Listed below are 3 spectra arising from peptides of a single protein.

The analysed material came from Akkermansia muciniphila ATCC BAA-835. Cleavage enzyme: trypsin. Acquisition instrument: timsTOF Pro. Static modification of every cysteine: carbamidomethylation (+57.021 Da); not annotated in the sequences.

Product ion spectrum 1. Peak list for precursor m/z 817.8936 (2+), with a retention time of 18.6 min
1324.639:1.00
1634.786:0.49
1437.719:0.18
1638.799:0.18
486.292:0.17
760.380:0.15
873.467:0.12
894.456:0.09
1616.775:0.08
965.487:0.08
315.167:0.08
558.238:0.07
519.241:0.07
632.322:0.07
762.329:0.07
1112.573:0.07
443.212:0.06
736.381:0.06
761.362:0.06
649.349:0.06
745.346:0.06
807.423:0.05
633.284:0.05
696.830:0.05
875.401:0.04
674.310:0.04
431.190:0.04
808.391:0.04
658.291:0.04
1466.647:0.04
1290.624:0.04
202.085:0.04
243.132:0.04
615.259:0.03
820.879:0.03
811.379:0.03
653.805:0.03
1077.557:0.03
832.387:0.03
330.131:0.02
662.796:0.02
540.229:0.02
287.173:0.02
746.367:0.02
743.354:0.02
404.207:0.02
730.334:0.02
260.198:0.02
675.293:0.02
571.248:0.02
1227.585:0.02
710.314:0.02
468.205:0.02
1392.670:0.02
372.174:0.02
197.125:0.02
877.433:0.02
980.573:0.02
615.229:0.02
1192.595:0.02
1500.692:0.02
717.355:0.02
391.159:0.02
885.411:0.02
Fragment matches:
  243.132 b2
  330.131 int(EEA)
  372.174 b3
  391.159 int(ADGF)
  404.207 y3
  443.212 b4
  519.241 y4
  540.229 b5-H2O
  558.238 b5
  615.259 b6
  632.322 y5
  696.830 y12^2+
  743.354 y6-NH3
  760.380 y6
  761.362 y13^2+
  762.329 b7
  873.467 y7
  875.401 b8
  1077.557 y9
  1192.595 y10
  1392.670 y12
  1634.786 prec
Top candidate: LEEADGFLQLDEQK, probability 0.99

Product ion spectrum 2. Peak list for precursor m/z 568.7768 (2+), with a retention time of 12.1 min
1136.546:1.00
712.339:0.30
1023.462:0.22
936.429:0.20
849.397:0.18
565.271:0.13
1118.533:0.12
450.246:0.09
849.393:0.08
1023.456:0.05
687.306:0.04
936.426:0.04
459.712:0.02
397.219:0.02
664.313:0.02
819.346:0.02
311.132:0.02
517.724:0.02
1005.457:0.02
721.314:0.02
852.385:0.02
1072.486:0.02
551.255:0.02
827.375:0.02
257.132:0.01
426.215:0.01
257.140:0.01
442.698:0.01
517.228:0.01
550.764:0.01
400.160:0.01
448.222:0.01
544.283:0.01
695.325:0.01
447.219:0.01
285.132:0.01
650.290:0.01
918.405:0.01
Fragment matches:
  257.140 int(HF-CO)
  285.132 int(HF)
  400.160 int(HFD)
  450.246 y3
  459.712 y7-H2O^2+
  565.271 y4
  687.306 b6
  712.339 y5
  849.397 y6
  936.429 y7
  1005.457 y8-H2O
  1023.462 y8
  1136.546 prec
Top candidate: LSSHFDQFR, probability 0.99

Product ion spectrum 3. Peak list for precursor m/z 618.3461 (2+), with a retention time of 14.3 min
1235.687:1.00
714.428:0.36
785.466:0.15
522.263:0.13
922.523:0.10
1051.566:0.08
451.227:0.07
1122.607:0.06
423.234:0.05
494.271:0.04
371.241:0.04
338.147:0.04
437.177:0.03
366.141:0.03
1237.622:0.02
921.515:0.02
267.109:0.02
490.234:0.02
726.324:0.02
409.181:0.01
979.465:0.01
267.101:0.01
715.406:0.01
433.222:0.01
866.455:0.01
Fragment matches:
  267.109 int(EH)
  338.147 int(AEH)
  371.241 y3
  409.181 int(AEHA)
  423.234 a4
  433.222 b4-H2O
  451.227 b4
  494.271 a5
  522.263 b5
  714.428 y6
  785.466 y7
  922.523 y8
  1051.566 y9
  1122.607 y10
  1235.687 prec
Top candidate: IAEHAPFVPVR, probability 0.99

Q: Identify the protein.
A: YicC family protein (Amuc_1488, B2UL37).

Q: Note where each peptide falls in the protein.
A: LEEADGFLQLDEQK (70-83), IAEHAPFVPVR (172-182), LSSHFDQFR (225-233).

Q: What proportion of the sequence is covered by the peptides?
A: 12% of the protein: 34 of 291 residues.